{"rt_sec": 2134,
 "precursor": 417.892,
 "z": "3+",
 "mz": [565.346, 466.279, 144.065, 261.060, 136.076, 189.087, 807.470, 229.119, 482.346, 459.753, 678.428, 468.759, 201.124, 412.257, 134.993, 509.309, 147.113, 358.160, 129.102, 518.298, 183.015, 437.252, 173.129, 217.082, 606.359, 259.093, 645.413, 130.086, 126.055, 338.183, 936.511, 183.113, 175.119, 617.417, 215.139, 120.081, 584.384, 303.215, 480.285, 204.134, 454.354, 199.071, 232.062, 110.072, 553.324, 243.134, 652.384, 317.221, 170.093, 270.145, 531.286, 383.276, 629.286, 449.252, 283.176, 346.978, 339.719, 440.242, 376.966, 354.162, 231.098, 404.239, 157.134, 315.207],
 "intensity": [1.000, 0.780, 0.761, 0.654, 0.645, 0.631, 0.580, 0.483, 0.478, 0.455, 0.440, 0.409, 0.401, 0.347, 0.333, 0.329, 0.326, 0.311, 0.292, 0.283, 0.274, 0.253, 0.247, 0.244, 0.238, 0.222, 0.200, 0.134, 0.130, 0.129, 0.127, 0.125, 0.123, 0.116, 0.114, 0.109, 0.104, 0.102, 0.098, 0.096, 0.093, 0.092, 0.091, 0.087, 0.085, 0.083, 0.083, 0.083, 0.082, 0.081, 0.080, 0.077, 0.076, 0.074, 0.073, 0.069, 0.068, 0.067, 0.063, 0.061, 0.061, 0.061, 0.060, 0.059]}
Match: DTVEEIVYRK 99%
Formula: C55H90N14O19
Calculated mass: 1250.6507 Da
Matched intensity: 59%
From protein: Chromodomain-helicase-DNA-binding protein 1-like (CHD1L, Q86WJ1)
Protein positions: 473-482
Residues the ladder does not order: D1-T2
Marked peaks: 129.102 = y1-18 | 130.086 = y1-17 | 136.076 = imm Y | 147.113 = y1 | 173.129 = TV-28 internal | 183.113 = TV-18 internal | 189.087 = a2 | 199.071 = b2-18 | 201.124 = TV internal | 215.139 = EI-28 internal | 217.082 = b2 | 229.119 = VE internal | 231.098 = EE-28 internal | 243.134 = EI internal | 259.093 = EE internal | 283.176 = y4^2+ | 303.215 = y2 | 339.719 = y5^2+ | 358.160 = VEE internal | 404.239 = y6^2+ | 449.252 = y3-17 | 459.753 = y7-18^2+ | 466.279 = y3 | 468.759 = y7^2+ | 518.298 = y8^2+ | 565.346 = y4 | 678.428 = y5 | 807.470 = y6 | 936.511 = y7

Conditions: Species of origin: Homo sapiens. The proteins had been digested by trypsin. Precursor fragmentation: HCD.